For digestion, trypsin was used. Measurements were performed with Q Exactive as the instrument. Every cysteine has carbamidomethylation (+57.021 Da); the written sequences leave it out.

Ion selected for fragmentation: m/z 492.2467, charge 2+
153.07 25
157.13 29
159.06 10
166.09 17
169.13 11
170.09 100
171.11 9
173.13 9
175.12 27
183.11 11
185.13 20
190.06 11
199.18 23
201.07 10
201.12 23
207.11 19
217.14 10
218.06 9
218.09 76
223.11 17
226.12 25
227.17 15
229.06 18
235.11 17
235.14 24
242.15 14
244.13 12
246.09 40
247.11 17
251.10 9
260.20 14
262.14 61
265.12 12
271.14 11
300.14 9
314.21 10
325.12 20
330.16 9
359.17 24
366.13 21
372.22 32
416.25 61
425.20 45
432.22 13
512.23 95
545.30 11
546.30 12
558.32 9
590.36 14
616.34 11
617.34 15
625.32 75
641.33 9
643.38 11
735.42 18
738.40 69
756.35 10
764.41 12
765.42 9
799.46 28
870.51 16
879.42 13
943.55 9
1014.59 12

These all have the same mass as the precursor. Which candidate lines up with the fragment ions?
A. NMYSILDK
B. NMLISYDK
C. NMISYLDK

Choose B, NMLISYDK. b and y ions matched: 3 for A, 7 for B and 5 for C.

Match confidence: 98%
Explained peaks:
262.14 → y2
425.20 → y3
512.23 → y4
625.32 → y5
738.40 → y6
246.09 → b2
359.17 → b3
244.13 → y2-H2O
229.06 → b2-NH3
218.09 → a2
314.21 → int. LIS
366.13 → int. SYD